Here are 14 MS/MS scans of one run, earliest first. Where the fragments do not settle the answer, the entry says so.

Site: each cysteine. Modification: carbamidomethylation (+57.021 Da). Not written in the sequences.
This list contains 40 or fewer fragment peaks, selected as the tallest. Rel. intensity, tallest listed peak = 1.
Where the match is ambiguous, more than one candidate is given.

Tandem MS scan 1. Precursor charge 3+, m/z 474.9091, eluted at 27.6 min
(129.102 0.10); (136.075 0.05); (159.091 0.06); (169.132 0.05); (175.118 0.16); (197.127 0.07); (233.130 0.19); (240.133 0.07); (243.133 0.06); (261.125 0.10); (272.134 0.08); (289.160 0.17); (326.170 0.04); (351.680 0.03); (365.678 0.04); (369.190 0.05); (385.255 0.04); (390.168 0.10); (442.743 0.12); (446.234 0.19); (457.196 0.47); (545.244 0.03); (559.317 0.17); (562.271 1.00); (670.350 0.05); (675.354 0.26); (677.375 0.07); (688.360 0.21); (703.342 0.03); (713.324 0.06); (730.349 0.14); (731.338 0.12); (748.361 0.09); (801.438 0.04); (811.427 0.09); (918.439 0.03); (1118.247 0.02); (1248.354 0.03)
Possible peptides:
1. QKFTGGELSWNR - 0.90
PTMs: none | Formula: C63H95N19O19 | Theoretical neutral mass: 1421.7052 Da | Protein match: LGFP repeat protein (MSMEG_2739, A0QVY4) | Protein positions: 185-196
Interpreted peaks:
m/z 175.118: y1
m/z 289.160: y2
m/z 562.271: y4
m/z 675.354: y5
m/z 918.439: y8
m/z 748.361: b7
m/z 272.134: y2-NH3
m/z 545.244: y4-NH3
m/z 240.133: b2-NH3
m/z 730.349: b7-H2O
m/z 731.338: b7-NH3
m/z 365.678: b7-H2O²⁺
m/z 243.133: internal EL
m/z 159.091: imm W

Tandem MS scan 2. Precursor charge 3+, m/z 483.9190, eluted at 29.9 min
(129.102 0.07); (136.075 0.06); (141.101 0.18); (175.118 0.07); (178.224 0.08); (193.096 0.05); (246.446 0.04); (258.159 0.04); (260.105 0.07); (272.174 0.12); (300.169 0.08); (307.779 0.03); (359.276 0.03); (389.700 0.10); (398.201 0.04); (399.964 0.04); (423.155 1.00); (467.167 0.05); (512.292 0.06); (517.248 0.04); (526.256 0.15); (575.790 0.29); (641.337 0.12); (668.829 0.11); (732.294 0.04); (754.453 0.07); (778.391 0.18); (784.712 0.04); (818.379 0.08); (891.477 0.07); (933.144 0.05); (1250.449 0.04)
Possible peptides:
1. LWVCLHEVTHR - 0.99
PTMs: only the fixed ones | Formula: C65H100N20O16S | Theoretical neutral mass: 1448.7347 Da | Protein match: Hydrolase (MSMEG_6112, A0R595) | Protein positions: 164-174
Interpreted peaks:
m/z 175.118: y1
m/z 512.292: y4
m/z 641.337: y5
m/z 778.391: y6
m/z 389.700: y6²⁺
m/z 891.477: y7
m/z 526.256: y8²⁺
m/z 575.790: y9²⁺
m/z 668.829: y10²⁺
m/z 300.169: b2
m/z 517.248: y8-H2O²⁺
m/z 272.174: a2

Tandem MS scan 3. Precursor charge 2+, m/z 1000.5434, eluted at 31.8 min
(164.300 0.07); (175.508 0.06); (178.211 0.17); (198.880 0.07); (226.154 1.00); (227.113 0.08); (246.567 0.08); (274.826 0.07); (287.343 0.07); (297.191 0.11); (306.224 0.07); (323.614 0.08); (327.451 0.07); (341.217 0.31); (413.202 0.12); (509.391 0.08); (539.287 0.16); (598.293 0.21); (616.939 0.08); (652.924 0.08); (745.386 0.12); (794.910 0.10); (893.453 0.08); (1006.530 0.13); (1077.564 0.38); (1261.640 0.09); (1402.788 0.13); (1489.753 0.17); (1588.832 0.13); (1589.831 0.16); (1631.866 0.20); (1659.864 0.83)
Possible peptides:
1. SRPQEPPTLAPSVEVAPKP - 0.85
2. other - 0.15
PTMs: none | Formula: C89H146N24O28 | Theoretical neutral mass: 1999.0738 Da | Protein match: Cell wall synthesis protein CwsA (cwsA, A0QNF5) | Protein positions: 118-136
Interpreted peaks:
m/z 341.217: y3
m/z 1402.788: y14
m/z 598.293: b5
m/z 893.453: b8
m/z 1006.530: b9
m/z 1077.564: b10
m/z 539.287: b10²⁺
m/z 1261.640: b12
m/z 1489.753: b14
m/z 745.386: b14²⁺
m/z 1588.832: b15
m/z 794.910: b15²⁺
m/z 1659.864: b16
m/z 226.154: y2-H2O
m/z 227.113: b2-NH3
m/z 1631.866: a16
m/z 297.191: internal APK
m/z 413.202: internal PSVE
m/z 1589.831: b15 13C

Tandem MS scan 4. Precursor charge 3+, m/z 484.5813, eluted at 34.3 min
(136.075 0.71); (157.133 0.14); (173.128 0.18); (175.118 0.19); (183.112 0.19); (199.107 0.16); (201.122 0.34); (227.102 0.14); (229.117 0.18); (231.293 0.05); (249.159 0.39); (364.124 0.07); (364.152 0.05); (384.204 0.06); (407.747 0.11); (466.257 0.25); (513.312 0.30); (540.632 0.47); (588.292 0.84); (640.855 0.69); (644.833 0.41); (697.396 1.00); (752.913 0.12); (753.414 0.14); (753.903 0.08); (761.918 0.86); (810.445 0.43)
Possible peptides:
1. YLDEFRDPVAAR - 0.90
PTMs: none | Formula: C65H98N18O20 | Theoretical neutral mass: 1450.7205 Da | Protein match: Hydrogenase expression/formation protein HypD (MSMEI_2218, I7FIS4) | Protein positions: 3-14
Interpreted peaks:
m/z 175.118: y1
m/z 513.312: y5
m/z 466.257: y8²⁺
m/z 588.292: y10²⁺
m/z 644.833: y11²⁺
m/z 249.159: a2
m/z 136.075: imm Y

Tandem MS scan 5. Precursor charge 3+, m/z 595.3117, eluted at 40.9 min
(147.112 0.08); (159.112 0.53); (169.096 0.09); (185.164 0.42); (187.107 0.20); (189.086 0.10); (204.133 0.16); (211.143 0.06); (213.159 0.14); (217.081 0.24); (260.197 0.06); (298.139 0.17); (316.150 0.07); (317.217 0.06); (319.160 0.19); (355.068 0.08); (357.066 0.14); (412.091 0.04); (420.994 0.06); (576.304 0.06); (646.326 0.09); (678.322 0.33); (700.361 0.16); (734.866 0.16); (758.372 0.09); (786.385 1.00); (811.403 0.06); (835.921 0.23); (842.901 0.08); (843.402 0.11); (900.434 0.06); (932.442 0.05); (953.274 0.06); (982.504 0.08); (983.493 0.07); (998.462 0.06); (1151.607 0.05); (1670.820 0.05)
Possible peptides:
1. LVGDTFSEERYGIGLK - 0.90
PTMs: none | Formula: C80H126N20O26 | Theoretical neutral mass: 1782.9152 Da | Protein match: Glutamate binding protein (MSMEG_2727, A0QVX3) | Protein positions: 211-226
Interpreted peaks:
m/z 147.112: y1
m/z 260.197: y2
m/z 317.217: y3
m/z 159.112: y3²⁺
m/z 1151.607: y10
m/z 576.304: y10²⁺
m/z 700.361: y12²⁺
m/z 786.385: y14²⁺
m/z 1670.820: y15
m/z 835.921: y15²⁺
m/z 213.159: b2
m/z 185.164: a2
m/z 189.086: internal DT-CO
m/z 217.081: internal DT

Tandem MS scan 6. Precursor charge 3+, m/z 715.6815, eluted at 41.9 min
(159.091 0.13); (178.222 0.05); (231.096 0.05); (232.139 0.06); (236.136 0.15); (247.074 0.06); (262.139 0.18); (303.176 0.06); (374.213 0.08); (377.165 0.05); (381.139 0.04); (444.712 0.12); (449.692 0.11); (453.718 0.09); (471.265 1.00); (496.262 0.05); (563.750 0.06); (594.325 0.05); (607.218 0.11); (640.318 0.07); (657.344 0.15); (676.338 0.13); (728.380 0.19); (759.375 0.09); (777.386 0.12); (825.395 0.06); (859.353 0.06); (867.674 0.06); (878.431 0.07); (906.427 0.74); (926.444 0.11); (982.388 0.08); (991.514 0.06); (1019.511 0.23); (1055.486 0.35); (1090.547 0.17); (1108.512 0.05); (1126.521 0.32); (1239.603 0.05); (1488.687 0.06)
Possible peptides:
1. M[Oxidation]GQSDIHVELLEPGSPTYR - 0.60
2. other - 0.40
Interpreted peaks:
m/z 777.386: y7
m/z 906.427: y8
m/z 453.718: y8²⁺
m/z 1019.511: y9
m/z 1126.521: b10
m/z 1239.603: b11
m/z 759.375: y7-H2O
m/z 444.712: y8-H2O²⁺
m/z 1108.512: b10-H2O

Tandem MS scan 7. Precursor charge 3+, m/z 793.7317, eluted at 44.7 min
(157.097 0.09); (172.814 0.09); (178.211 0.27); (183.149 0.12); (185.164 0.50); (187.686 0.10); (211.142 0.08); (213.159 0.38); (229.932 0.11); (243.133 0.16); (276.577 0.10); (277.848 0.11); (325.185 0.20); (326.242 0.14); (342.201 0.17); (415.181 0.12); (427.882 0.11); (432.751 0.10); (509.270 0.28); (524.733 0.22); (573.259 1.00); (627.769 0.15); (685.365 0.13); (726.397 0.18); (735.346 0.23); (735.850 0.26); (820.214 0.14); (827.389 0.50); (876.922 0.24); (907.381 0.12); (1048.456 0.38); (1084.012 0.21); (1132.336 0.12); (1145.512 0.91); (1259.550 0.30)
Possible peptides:
1. LVLEGDVPSPINPPSGCSFHTR - 0.90
PTMs: only the fixed ones | Formula: C104H163N29O33S | Theoretical neutral mass: 2378.1689 Da | Protein match: Oligopeptide transport ATP-binding protein AppF (MSMEG_0639, A0QQ61) | Protein positions: 273-294
Interpreted peaks:
m/z 1048.456: y9
m/z 524.733: y9²⁺
m/z 1145.512: y10
m/z 573.259: y10²⁺
m/z 1259.550: y11
m/z 735.346: y13²⁺
m/z 827.389: y15²⁺
m/z 876.922: y16²⁺
m/z 1084.012: y20²⁺
m/z 213.159: b2
m/z 326.242: b3
m/z 726.397: b7
m/z 185.164: a2
m/z 183.149: internal PI-CO
m/z 211.142: internal PI
m/z 243.133: internal LE
m/z 325.185: internal PIN
m/z 342.201: internal VLE
m/z 415.181: internal LEGD
m/z 509.270: internal PSPIN
m/z 735.850: y13²⁺ 13C

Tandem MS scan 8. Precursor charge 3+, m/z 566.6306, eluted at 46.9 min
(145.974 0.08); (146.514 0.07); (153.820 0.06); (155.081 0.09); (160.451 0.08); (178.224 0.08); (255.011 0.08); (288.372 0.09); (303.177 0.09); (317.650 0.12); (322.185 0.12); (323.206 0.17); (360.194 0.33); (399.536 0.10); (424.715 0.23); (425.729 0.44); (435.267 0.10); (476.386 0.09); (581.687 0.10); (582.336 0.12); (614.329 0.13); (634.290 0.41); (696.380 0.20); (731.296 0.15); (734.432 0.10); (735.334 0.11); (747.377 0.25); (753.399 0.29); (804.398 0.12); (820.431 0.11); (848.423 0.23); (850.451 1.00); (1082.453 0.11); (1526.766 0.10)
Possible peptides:
1. SFRNEITPGNFIFR - 0.99
PTMs: none | Formula: C78H116N22O21 | Theoretical neutral mass: 1696.8685 Da | Protein match: Glycine--tRNA ligase (glyS, A0R0R9) | Protein positions: 193-206
Interpreted peaks:
m/z 322.185: y2
m/z 435.267: y3
m/z 582.336: y4
m/z 696.380: y5
m/z 753.399: y6
m/z 850.451: y7
m/z 425.729: y7²⁺
m/z 634.290: b5
m/z 317.650: b5²⁺
m/z 747.377: b6
m/z 848.423: b7
m/z 424.715: b7²⁺
m/z 820.431: a7
m/z 155.081: internal PG

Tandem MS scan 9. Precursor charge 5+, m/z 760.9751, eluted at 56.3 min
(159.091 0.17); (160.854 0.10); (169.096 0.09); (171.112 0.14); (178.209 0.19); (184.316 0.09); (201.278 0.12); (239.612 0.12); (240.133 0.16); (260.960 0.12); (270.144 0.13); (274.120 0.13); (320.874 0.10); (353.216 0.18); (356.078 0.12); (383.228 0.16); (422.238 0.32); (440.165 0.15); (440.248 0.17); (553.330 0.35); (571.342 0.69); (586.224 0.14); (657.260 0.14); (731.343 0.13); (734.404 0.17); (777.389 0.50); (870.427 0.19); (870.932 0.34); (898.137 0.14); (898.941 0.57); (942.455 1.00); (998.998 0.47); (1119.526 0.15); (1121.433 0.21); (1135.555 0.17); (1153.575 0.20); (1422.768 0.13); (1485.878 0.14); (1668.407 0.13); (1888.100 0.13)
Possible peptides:
1. VASISLPTSCASAGTQCLISGWGNTKSSGTSYPDVLK - 0.90
PTMs: only the fixed ones | Formula: C162H262N44O57S2 | Theoretical neutral mass: 3799.8397 Da | Protein match: Serine protease 1 (PRSS1, P00760) | Protein positions: 123-159
Interpreted peaks:
m/z 734.404: y6
m/z 1153.575: y11
m/z 777.389: y15²⁺
m/z 870.427: y16²⁺
m/z 898.941: y17²⁺
m/z 942.455: y18²⁺
m/z 998.998: y19²⁺
m/z 1135.555: y21²⁺
m/z 171.112: b2
m/z 571.342: b6
m/z 240.133: b3-H2O
m/z 353.216: b4-H2O
m/z 440.248: b5-H2O
m/z 553.330: b6-H2O
m/z 274.120: internal CL
m/z 159.091: imm W
m/z 870.932: y16²⁺ 13C

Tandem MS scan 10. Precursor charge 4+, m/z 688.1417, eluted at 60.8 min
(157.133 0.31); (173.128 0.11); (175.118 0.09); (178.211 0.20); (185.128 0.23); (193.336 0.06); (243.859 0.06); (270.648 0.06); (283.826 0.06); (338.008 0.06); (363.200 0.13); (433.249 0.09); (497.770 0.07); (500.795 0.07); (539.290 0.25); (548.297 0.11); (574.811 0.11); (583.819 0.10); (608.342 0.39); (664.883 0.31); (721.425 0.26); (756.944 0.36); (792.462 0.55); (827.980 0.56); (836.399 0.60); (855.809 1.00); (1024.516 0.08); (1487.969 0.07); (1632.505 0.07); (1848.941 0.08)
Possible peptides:
1. ALTGRPGVNQTAAALLSQTVGLLRGER - 0.90
PTMs: none | Formula: C117H205N39O37 | Theoretical neutral mass: 2748.5359 Da | Protein match: ATP synthase subunit b-delta (atpFH, A0R203) | Protein positions: 330-356
Interpreted peaks:
m/z 175.118: y1
m/z 500.795: y9²⁺
m/z 608.342: y11²⁺
m/z 664.883: y12²⁺
m/z 721.425: y13²⁺
m/z 756.944: y14²⁺
m/z 792.462: y15²⁺
m/z 827.980: y16²⁺
m/z 855.809: y25³⁺
m/z 185.128: b2
m/z 497.770: b10²⁺
m/z 548.297: b11²⁺
m/z 583.819: b12²⁺
m/z 539.290: b11-H2O²⁺
m/z 574.811: b12-H2O²⁺
m/z 157.133: a2

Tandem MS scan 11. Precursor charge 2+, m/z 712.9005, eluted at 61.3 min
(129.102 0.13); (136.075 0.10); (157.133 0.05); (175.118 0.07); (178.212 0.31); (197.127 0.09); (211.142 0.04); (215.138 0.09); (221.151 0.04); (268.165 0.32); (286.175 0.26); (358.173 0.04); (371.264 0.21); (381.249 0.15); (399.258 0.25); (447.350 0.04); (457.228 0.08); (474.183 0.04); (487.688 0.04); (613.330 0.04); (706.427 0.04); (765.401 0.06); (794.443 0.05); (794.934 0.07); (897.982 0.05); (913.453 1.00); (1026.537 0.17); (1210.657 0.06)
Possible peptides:
1. ITAILPFYPYAR - 0.90
PTMs: none | Formula: C71H105N15O16 | Theoretical neutral mass: 1423.7864 Da | Protein match: Ribose-phosphate pyrophosphokinase (prs, I7FK71) | Protein positions: 93-104
Interpreted peaks:
m/z 175.118: y1
m/z 913.453: y7
m/z 457.228: y7²⁺
m/z 1026.537: y8
m/z 1210.657: y10
m/z 215.138: b2
m/z 286.175: b3
m/z 399.258: b4
m/z 197.127: b2-H2O
m/z 268.165: b3-H2O
m/z 381.249: b4-H2O
m/z 371.264: a4
m/z 211.142: internal LP
m/z 136.075: imm Y

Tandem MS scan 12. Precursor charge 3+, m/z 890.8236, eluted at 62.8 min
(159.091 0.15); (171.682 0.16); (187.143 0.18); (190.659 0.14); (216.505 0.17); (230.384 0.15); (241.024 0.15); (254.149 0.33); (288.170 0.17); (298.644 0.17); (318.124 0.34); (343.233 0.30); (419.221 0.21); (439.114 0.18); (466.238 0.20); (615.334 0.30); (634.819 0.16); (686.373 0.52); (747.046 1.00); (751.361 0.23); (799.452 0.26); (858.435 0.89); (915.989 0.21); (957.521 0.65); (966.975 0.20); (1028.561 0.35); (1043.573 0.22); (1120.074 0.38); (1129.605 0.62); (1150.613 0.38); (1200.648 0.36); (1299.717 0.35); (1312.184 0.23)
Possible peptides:
1. ITGVGGTGVVTTSQIVATAGTLAGFHVR - 0.90
PTMs: none | Formula: C117H196N34O37 | Theoretical neutral mass: 2669.4501 Da | Protein match: Pyruvate ferredoxin/flavodoxin oxidoreductase family protein (MSMEG_5100, A0R2G2) | Protein positions: 721-748
Interpreted peaks:
m/z 615.334: y5
m/z 686.373: y6
m/z 799.452: y7
m/z 957.521: y9
m/z 1028.561: y10
m/z 1129.605: y11
m/z 1200.648: y12
m/z 1299.717: y13
m/z 1150.613: y24²⁺
m/z 1043.573: b12
m/z 254.149: b3-H2O
m/z 187.143: a2

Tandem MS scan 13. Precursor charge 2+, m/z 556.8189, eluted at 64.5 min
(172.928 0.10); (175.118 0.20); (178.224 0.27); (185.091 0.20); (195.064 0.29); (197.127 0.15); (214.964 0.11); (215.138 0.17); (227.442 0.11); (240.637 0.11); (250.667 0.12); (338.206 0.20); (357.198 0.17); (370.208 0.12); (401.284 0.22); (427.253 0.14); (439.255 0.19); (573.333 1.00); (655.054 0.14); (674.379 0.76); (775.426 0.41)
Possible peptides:
1. [Gln->pyro-Glu]-QILTTGDLLR - 0.99
PTMs: cyclisation to pyroglutamate on the N-terminus | Formula: C49H85N13O16 | Theoretical neutral mass: 1111.6237 Da
Interpreted peaks:
m/z 175.118: y1
m/z 401.284: y3
m/z 573.333: y5
m/z 674.379: y6
m/z 775.426: y7
m/z 338.206: b3
m/z 439.255: b4
m/z 197.127: a2
m/z 215.138: internal LT

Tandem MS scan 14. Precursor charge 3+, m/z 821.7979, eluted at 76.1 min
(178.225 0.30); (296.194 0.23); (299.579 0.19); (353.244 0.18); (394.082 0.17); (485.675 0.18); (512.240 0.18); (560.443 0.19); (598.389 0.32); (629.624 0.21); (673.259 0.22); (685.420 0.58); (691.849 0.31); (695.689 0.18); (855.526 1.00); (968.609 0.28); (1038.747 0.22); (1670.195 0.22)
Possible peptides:
1. LSIIGGAGDAQDAVGGLLGISPLAVAK - 0.60
2. other - 0.40
Interpreted peaks:
m/z 598.389: y6
m/z 685.420: y7
m/z 855.526: y9
m/z 968.609: y10
m/z 296.194: b3-H2O

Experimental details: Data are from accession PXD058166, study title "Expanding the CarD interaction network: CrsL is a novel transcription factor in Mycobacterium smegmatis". The specimen is from Mycolicibacterium smegmatis. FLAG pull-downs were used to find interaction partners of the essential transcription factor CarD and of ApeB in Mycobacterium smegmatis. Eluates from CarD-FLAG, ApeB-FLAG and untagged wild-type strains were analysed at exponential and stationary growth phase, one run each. Sample details: material: cells; genotype: ApeB-FLAG; treatment: anhydrotetracycline induction; dose: 10 ng/mL anhydrotetracycline; time: stationary phase (24 h); medium: Middlebrook 7H9 with 0.2% glycerol and 0.05% Tween 80; extract: anti-FLAG immunoprecipitation eluate. enzyme=trypsin. Peptides were fragmented with HCD and the spectra were recorded on Orbitrap Fusion Lumos.